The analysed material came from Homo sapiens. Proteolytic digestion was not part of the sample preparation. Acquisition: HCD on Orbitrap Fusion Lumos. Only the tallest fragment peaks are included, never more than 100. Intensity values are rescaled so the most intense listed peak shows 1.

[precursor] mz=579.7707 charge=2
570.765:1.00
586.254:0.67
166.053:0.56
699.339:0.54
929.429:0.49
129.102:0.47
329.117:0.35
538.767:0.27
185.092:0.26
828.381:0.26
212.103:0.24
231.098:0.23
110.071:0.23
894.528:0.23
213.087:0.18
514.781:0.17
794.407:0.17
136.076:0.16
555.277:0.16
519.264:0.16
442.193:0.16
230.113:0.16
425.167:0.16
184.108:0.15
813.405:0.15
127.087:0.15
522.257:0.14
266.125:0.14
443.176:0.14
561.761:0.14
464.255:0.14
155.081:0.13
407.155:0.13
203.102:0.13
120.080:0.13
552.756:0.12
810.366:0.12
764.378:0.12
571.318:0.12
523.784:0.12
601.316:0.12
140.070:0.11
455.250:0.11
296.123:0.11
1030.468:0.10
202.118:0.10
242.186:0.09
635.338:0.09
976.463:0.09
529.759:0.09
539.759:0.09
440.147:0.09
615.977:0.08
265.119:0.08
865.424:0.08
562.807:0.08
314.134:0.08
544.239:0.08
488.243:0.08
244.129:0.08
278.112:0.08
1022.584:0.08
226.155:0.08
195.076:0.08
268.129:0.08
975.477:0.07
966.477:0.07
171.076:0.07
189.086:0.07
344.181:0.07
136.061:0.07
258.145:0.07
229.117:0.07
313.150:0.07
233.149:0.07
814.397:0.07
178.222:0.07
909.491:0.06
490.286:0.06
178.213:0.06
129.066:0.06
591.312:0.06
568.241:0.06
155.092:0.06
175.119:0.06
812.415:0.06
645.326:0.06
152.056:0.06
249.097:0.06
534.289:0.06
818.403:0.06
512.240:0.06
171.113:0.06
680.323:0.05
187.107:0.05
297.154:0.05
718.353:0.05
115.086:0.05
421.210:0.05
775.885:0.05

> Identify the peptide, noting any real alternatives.
QTTEIKEYM(+15.99) 99%

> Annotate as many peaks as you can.
136.076 [imm Y], 166.053 [y1], 185.092 [internal-TT-H2O], 202.118 [a2], 203.102 [internal-TT], 212.103 [b2-H2O], 213.087 [b2-NH3], 230.113 [b2], 231.098 [internal-TE], 242.186 [internal-IK], 258.145 [internal-KE], 265.119 [y2-CH4SO], 313.150 [b3-H2O], 314.134 [b3-NH3], 329.117 [y2], 344.181 [internal-TEI], 421.210 [internal-KEY], 440.147 [y3-H2O], 442.193 [b4-H2O], 443.176 [b4-NH3], 488.243 [b8-H2O^2], 522.257 [y4-CH4SO], 534.289 [internal-IKEY], 555.277 [b5-H2O], 568.241 [y4-H2O], 570.765 [precursor-H2O^2], 586.254 [y4], 635.338 [y5-CH4SO], 699.339 [y5], 764.378 [y6-CH4SO], 810.366 [y6-H2O], 812.415 [b7-H2O], 813.405 [b7-NH3], 828.381 [y6], 929.429 [y7], 966.477 [y8-CH4SO], 975.477 [b8-H2O], 976.463 [b8-NH3], 1030.468 [y8]

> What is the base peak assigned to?
That peak, m/z 570.765, is precursor-H2O^2: the whole peptide after loss of water.

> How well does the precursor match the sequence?
Expected m/z 579.7710; deviation -0.5 ppm.